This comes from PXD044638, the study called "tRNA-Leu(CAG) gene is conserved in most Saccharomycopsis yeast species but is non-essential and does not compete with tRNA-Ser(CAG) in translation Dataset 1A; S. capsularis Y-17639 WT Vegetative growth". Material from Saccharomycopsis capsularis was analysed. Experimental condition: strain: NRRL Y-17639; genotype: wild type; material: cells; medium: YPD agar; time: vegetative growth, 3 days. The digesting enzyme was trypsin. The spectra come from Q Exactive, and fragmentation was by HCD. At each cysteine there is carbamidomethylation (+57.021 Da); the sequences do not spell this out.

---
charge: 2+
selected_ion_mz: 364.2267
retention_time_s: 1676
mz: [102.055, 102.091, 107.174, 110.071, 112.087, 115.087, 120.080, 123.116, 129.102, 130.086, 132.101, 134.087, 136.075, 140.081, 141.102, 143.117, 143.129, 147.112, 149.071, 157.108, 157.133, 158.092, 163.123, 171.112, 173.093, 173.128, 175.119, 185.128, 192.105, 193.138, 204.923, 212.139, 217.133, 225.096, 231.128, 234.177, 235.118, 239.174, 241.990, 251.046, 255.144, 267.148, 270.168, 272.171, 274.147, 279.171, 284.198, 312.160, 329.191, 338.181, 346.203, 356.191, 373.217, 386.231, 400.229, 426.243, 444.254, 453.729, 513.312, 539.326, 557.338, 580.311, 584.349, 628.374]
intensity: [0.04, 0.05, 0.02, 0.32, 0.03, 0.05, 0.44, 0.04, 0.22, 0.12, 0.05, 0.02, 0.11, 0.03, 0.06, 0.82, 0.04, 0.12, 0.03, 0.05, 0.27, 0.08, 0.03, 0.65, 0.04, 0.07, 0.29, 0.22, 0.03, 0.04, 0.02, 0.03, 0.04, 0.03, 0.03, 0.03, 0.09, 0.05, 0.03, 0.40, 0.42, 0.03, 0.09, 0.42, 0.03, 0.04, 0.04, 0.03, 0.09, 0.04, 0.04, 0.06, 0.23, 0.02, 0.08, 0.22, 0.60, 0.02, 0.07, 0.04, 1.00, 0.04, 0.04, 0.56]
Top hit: VALATPR
Conf.: 0.99
PTMs: none | Theoretical neutral mass: 726.4388 Da | Precursor error: +0.0 ppm | Bond coverage: 6 of 6 | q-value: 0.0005 | Residues the ladder does not order: none
Peak identities: [(112.087, "immonium R-NH3"), (143.117, "a2"), (157.108, "y1-H2O"), (157.133, "internal-AL-CO"), (158.092, "y1-NH3"), (171.112, "b2"), (173.093, "internal-AT"), (175.119, "y1"), (185.128, "internal-AL"), (255.144, "y2-NH3"), (270.168, "y5-H2O 2+"), (272.171, "y2"), (279.171, "y5 2+"), (284.198, "b3"), (356.191, "y3-NH3"), (373.217, "y3"), (426.243, "y4-H2O"), (444.254, "y4"), (539.326, "y5-H2O"), (557.338, "y5"), (628.374, "y6")]